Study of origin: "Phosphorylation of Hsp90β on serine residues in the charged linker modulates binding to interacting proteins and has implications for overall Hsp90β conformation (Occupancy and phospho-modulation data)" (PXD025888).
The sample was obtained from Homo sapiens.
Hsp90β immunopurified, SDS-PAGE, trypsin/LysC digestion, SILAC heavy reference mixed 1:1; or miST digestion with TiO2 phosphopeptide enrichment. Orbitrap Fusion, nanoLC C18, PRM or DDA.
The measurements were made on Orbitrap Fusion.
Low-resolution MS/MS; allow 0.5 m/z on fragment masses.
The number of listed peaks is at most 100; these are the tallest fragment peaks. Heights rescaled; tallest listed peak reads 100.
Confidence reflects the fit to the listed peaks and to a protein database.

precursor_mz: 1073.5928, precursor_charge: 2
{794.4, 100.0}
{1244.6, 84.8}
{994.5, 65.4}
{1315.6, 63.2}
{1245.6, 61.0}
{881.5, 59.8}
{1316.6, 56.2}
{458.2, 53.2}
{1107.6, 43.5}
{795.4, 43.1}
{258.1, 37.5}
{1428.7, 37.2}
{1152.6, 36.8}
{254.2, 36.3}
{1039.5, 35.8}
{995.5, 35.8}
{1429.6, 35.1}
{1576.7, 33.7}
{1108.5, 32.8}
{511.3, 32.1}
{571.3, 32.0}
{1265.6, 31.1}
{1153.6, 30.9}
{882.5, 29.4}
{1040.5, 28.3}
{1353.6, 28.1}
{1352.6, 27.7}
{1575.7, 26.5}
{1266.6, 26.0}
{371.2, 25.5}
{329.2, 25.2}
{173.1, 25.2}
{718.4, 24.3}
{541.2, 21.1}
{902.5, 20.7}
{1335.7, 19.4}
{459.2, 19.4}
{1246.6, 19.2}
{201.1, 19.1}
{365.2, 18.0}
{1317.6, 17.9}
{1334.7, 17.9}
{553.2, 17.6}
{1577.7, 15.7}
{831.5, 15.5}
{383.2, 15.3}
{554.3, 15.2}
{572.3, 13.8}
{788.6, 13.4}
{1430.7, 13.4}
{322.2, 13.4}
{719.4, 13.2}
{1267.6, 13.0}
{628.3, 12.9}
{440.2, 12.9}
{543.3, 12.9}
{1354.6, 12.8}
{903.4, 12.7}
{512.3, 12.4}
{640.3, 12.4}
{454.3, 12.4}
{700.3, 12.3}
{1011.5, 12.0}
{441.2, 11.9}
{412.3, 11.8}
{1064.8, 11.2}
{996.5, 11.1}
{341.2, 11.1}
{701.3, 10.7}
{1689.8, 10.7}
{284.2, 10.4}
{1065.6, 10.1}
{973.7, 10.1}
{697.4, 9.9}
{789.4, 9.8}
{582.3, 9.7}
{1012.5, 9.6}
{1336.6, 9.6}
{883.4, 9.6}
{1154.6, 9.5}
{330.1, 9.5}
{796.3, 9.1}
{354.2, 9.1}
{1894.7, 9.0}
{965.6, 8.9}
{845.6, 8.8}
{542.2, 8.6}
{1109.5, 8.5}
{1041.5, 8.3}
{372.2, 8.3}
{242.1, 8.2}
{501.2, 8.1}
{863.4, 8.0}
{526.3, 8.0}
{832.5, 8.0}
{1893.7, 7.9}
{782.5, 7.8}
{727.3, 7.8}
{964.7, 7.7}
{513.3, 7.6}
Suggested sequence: SLQELFLAHILSPWGAEVK(+8.01)
How sure: 0.99
Close rivals: none close
Molecular formula: C95[13C]6H156N22[15N]2O27 | Theoretical neutral mass: 2145.1714 Da | Mass error: -0.2 ppm | Intensity explained: 75% | Bonds covered: 16 of 18 | From protein: Poly [ADP-ribose] polymerase 1 (PARP1, P09874) | Location: 468-486 | Precursor neutral mass: 2145.171 Da
Interpreted peaks:
y2	254.2
y3	383.2
y4	454.3
y5	511.3
y6	697.4
y7	794.4
y8	881.5
y9	994.5
y10	1107.6
y11	1244.6
y12	1315.6
y13	1428.7
y14	1575.7
y14++	788.6
y17++	973.7
b2	201.1
b3	329.2
b4	458.2
b5	571.3
b6	718.4
b7	831.5
b8	902.5
b9	1039.5
b10	1152.6
b11	1265.6
b12	1352.6
y3-H2O	365.2
y8-H2O	863.4
y17-H2O++	964.7
b4-H2O	440.2
b5-H2O	553.2
b6-H2O	700.3
b12-H2O	1334.7
b12-NH3	1335.7
a2	173.1
a5	543.3
a9	1011.5
precursor-H2O++	1064.8
b4 13C	459.2
y5 13C	512.3
b5 13C	572.3
b6 13C	719.4
y7 13C	795.4
b7 13C	832.5
y8 13C	882.5
b8 13C	903.4
y9 13C	995.5
b9 13C	1040.5
y10 13C	1108.5
b10 13C	1153.6
y11 13C	1245.6
b11 13C	1266.6
y12 13C	1316.6
b12-NH3 13C	1336.6
b12 13C	1353.6
y13 13C	1429.6